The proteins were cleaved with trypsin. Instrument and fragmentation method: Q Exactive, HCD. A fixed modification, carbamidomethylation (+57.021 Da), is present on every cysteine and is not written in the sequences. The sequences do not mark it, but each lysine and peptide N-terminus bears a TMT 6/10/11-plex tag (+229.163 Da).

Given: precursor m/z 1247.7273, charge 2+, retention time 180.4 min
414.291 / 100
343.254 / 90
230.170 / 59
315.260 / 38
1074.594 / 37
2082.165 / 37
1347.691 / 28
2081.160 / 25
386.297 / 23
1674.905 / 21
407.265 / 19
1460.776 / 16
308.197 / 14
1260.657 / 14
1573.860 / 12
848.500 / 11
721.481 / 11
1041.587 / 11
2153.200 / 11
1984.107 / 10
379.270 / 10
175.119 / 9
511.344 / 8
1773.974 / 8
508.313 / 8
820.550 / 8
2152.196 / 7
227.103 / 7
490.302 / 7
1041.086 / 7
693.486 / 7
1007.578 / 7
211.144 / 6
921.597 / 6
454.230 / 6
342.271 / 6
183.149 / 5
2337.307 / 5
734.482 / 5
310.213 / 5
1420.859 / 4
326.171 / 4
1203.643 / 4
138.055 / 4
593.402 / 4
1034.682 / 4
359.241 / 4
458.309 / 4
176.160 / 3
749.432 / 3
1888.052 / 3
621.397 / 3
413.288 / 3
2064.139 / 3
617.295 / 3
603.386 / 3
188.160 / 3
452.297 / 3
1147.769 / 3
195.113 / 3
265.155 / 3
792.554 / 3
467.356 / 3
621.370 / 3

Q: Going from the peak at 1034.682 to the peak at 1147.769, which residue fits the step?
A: They sit 113.087 apart, and that matches leucine or isoleucine (L/I) (residue mass 113.084).

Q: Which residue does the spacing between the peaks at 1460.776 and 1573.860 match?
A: For a gap of 113.084, the match is leucine or isoleucine (L/I), with residue mass 113.084.

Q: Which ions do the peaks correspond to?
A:
ion	m/z
y1	175.119
int PL-CO	183.149
int PP	195.113
int PL	211.144
int EP	227.103
cleaved tag	230.170
int PPL	308.197
int PLV	310.213
a1	315.260
int PEV	326.171
b1	343.254
y3	359.241
a2	386.297
int PPLV	407.265
b2	414.291
int PEVQ	454.230
y4	458.309
int PPLVT	508.313
b3	511.344
int PEVQY	617.295
y5	621.370
int PPLVTL	621.397
a5	693.486
b5	721.481
y6	749.432
a6	792.554
b6	820.550
y7	848.500
b7	921.597
b8	1034.682
y19(2+)	1041.086
y19(2+) isotope	1041.587
y9	1074.594
b9	1147.769
y10	1203.643
y11	1260.657
y12	1347.691
b12	1420.859
y13	1460.776
y14	1573.860
y15	1674.905
y16	1773.974
y18	1984.107
y19-NH3	2064.139
y19	2081.160
y19 isotope	2082.165
y20	2152.196
y20 isotope	2153.200

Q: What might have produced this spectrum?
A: LAPPLVTLLSGEPEVQYVALR - 0.99